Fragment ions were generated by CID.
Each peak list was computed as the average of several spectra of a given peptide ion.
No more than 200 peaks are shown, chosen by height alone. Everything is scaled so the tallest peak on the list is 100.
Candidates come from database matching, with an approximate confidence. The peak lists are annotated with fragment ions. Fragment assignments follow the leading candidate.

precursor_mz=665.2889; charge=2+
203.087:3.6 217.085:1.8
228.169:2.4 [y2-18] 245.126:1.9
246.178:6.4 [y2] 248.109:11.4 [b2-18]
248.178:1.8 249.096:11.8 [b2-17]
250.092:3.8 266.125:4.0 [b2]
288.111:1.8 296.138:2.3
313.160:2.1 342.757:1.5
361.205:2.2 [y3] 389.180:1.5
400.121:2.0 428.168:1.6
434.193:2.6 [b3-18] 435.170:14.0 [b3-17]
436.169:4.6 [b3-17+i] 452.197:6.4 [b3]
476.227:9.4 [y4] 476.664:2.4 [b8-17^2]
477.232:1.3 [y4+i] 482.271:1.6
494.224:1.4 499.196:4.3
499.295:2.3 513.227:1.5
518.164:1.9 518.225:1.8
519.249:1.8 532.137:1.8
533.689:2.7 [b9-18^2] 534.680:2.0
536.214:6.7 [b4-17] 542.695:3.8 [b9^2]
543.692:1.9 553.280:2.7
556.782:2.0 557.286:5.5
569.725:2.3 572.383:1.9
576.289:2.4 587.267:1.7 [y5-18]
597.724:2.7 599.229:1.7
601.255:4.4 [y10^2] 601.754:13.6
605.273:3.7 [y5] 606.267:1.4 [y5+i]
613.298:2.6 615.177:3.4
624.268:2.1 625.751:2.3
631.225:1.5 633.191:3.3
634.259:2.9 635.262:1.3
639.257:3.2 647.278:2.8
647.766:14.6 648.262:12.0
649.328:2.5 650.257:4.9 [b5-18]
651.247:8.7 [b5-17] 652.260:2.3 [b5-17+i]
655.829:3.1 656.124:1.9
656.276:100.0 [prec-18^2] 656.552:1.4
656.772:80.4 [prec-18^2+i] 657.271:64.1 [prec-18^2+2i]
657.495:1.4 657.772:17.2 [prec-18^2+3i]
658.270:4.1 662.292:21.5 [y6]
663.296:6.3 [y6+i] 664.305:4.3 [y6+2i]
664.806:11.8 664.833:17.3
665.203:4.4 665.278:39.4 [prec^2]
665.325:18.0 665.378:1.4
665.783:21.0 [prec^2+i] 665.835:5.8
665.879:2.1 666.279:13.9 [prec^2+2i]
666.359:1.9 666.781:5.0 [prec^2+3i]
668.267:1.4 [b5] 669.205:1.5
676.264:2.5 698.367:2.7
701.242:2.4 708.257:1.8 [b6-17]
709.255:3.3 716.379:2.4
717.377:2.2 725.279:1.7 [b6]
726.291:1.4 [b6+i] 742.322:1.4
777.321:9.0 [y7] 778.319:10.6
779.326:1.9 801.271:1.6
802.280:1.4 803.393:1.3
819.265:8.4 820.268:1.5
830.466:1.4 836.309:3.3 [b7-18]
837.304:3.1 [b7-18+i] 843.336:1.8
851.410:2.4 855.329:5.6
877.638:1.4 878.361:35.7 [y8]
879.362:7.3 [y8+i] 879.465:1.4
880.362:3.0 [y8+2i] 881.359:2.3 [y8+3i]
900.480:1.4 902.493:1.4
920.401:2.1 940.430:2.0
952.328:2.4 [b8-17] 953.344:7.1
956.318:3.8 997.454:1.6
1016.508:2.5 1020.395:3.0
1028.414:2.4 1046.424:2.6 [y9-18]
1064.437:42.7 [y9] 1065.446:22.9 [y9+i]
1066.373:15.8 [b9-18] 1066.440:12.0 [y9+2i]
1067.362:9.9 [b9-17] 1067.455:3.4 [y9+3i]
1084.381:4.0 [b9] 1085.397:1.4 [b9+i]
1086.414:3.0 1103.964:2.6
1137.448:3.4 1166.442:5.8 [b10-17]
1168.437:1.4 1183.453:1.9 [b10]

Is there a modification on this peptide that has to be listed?
No modifications to list.

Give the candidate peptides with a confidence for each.
QHWTDGEDDVK - 99%

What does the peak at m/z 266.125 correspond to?
The peak at m/z 266.125 is assigned to b2, which represents the first 2 residues (QH), charge 1+.

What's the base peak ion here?
Peak at m/z 656.276, assigned prec-18^2: the whole peptide after loss of water.